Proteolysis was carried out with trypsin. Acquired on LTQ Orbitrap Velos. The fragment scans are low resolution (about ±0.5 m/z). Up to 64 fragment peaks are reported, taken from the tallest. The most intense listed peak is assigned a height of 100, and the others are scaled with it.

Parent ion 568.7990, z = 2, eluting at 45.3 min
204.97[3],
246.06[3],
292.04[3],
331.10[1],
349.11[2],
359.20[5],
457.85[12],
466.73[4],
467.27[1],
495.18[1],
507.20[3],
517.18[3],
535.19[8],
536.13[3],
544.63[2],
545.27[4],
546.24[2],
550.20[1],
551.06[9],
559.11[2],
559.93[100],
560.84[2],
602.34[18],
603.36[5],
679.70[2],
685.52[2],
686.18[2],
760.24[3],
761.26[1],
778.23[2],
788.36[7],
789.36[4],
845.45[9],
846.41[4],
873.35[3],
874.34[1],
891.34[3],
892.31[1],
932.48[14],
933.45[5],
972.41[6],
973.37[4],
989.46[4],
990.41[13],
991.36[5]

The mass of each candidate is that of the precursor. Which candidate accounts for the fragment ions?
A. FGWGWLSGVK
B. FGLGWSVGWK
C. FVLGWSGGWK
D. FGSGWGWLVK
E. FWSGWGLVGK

FGSGWGWLVK, option D.

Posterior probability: 99%
Ion assignments: 204.97: b2; 246.06: y2; 292.04: b3; 331.10: b4-H2O; 349.11: b4; 359.20: y3; 457.85: y8-H2O++; 466.73: y8++; 507.20: a5; 517.18: b5-H2O; 535.19: b5; 536.13: b5 13C; 545.27: y4; 559.93: parent-H2O++; 602.34: y5; 603.36: y5 13C; 760.24: b7-H2O; 778.23: b7; 788.36: y6; 789.36: y6 13C; 845.45: y7; 846.41: y7 13C; 873.35: b8-H2O; 891.34: b8; 892.31: b8 13C; 932.48: y8; 933.45: y8 13C; 989.46: y9; 990.41: b9; 991.36: b9 13C